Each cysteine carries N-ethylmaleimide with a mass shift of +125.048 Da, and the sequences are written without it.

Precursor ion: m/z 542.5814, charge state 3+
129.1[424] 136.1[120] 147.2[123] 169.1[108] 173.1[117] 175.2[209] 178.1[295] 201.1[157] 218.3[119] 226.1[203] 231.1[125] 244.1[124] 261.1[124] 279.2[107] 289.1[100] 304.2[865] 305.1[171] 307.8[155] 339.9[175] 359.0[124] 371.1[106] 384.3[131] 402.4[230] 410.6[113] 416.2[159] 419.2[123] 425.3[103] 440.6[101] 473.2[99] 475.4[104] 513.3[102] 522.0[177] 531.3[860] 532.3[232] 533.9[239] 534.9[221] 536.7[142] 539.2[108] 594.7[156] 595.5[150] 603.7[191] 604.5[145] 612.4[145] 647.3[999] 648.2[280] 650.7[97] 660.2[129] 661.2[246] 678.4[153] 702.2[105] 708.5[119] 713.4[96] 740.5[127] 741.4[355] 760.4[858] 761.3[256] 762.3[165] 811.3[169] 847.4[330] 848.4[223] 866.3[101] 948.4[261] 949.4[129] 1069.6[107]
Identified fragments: 175.2 y1; 304.2 y2; 339.9 b6 2+; 384.3 b4; 419.2 y3; 513.3 b5-H2O; 531.3 b5; 532.3 b5 M+1; 536.7 parent-H2O 3+; 604.5 b10 2+; 647.3 y4; 648.2 y4 M+1; 678.4 b6; 760.4 y5; 761.3 y5 M+1; 847.4 y6; 848.4 y6 M+1; 948.4 y7; 949.4 y7 M+1
Top hit: KPASFM[Oxidation]TSICDER
Estimated confidence: 99%
PTMs: oxidation on M6
Formula: C68H108N18O24S2
Precursor error: -0.1 ppm
Share of listed intensity explained: 48%
Backbone bonds with an ion: 9 of 12
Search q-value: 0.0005
Order not fixed by the main ion series: K1-S4

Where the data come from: The study's record names Homo sapiens and Mus musculus. In situ TCA precipitation, lysis with NEM thiol blocking, acetone re-precipitation, in-gel trypsin digestion; C18 nanoLC 130-min gradient, Orbitrap Fusion Lumos with FAIMS (-40/-55/-70 V), DDA with HCD and ion-trap MS2. The sample: extract: in-gel tryptic digest. Protease for the digest: trypsin. Fragmentation: HCD; instrument: Orbitrap Fusion Lumos. MS2 resolution: low (0.5 m/z tolerance).